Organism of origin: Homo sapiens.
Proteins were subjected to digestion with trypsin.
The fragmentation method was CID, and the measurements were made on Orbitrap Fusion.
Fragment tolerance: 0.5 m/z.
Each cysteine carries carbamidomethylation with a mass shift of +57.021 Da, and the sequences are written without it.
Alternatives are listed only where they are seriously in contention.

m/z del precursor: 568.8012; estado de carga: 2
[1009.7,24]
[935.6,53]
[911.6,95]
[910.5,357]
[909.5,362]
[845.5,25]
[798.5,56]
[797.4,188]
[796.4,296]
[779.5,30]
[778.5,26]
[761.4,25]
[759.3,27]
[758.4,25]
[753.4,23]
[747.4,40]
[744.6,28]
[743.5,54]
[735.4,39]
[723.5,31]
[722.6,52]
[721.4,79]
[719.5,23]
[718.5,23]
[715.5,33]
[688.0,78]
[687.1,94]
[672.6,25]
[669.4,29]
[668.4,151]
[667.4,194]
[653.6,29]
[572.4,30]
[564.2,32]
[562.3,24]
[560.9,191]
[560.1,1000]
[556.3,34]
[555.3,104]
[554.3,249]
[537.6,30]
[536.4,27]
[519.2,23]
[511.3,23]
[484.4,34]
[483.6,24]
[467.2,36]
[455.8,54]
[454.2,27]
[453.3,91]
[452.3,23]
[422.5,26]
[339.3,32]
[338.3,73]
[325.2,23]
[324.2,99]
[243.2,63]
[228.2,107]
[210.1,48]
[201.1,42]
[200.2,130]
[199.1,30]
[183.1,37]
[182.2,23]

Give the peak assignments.
y(2) +YR (338.3), y(3) +E (467.2), y(4) +S (554.3), y(5) +I (667.4), y(6) +E (796.4), y(7) +I (909.5), b(2) +QV (228.2), y(6)-H2O (778.5), y(6)-NH3 (779.5), b(2)-H2O (210.1), b(3)-NH3 (324.2), b(4)-H2O (452.3), b(4)-NH3 (453.3), a(2) (200.2), precursor-H2O^2 (560.1), b(4)-NH3 isotope (454.2), y(4) isotope (555.3), y(6) isotope (797.4)

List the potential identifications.
  QVIEISEYR: confident

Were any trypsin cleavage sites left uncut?
Zero.

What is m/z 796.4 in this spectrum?
mz=796.4; ion=y(6); description=the last 6 residues (EISEYR), charge 1+